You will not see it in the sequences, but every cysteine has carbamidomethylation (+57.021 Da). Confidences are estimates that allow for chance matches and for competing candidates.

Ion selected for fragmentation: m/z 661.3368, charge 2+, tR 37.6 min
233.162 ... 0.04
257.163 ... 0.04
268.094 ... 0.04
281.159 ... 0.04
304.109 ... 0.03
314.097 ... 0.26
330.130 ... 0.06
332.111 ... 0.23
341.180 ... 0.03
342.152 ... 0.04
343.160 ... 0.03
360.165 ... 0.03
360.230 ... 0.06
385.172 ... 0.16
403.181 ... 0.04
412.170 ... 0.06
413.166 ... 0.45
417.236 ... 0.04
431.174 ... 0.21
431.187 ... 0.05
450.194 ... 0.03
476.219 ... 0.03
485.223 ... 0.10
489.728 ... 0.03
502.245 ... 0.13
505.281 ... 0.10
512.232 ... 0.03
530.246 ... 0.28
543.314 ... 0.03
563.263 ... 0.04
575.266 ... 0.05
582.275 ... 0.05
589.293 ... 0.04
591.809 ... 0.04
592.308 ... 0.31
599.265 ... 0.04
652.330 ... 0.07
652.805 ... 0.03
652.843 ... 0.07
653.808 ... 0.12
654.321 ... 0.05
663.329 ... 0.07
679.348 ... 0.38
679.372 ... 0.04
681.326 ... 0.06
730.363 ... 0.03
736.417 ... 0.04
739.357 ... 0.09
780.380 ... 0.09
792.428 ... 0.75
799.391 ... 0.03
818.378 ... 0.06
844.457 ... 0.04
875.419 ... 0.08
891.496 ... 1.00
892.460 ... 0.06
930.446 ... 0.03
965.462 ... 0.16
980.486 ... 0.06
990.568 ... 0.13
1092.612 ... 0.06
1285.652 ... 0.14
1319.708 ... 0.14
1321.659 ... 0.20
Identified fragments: 505.281 = y5+; 592.308 = y6+; 679.348 = y7+; 792.428 = y8+; 891.496 = y9+; 990.568 = y10+; 332.111 = b3+; 431.174 = b4+; 530.246 = b5+; 730.363 = b7+; 314.097 = b3-H2O+; 413.166 = b4-H2O+; 512.232 = b5-H2O+; 799.391 = b8-H2O+; 304.109 = a3+; 403.181 = a4+; 652.330 = precursor-H2O++
Rank 1: N(deam)DTVVLSSGMIGK - 98%
Modified residues: deamidation on N1 | Chemical formula: C55H96N14O21S | Theoretical neutral mass: 1320.6595 Da | Error: -0.4 ppm | Bonds covered: 6 of 12 | From protein: Sec translocon accessory complex subunit YajC (CCNA_02071, A0A0H3CB17) | Residues: 48-60 | Taxon: Caulobacter vibrioides

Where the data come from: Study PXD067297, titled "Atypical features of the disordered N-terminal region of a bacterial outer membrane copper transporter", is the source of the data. Material from Caulobacter vibrioides NA1000 was analysed. Sample details: strain: NA1000; medium: PYE. Digestion protease: trypsin. Acquired on timsTOF Pro.